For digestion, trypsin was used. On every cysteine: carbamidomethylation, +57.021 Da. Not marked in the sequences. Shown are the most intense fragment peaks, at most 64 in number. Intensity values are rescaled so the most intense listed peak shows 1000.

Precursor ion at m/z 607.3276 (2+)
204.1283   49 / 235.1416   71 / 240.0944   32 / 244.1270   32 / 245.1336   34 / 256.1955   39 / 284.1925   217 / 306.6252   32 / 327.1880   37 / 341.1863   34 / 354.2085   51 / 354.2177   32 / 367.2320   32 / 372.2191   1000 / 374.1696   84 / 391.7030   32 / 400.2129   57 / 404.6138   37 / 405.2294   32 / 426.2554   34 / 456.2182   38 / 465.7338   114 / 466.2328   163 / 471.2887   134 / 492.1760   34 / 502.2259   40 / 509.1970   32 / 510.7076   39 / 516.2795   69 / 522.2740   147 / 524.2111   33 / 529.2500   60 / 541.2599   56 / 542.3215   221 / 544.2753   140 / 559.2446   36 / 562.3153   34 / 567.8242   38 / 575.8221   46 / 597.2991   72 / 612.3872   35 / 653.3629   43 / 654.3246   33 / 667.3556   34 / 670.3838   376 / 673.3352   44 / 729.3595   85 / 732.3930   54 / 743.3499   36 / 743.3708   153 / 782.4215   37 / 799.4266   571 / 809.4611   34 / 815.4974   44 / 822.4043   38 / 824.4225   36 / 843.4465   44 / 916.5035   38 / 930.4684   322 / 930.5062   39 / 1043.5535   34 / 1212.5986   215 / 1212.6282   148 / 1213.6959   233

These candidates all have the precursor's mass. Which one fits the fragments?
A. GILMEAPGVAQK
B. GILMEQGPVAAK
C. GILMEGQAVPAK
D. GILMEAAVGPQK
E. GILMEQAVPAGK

E
Per candidate, the matched b and y ions number 9 for A, 11 for B, 10 for C, 10 for D and 13 for E.

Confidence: very strong
Peak assignments: y4 = 372.2191 | y5 = 471.2887 | y6 = 542.3215 | y7 = 670.3838 | y8 = 799.4266 | y8(2+) = 400.2129 | y9 = 930.4684 | y9(2+) = 465.7338 | y10 = 1043.5535 | y10(2+) = 522.2740 | b3 = 284.1925 | b5 = 544.2753 | b7 = 743.3708 | y4-18 = 354.2085 | y7-17 = 653.3629 | y7-17(2+) = 327.1880 | y8-17(2+) = 391.7030 | b6-18 = 654.3246 | b8-18 = 824.4225 | a3 = 256.1955 | a5 = 516.2795 | int(LME) = 374.1696 | int(LMEQ) = 502.2259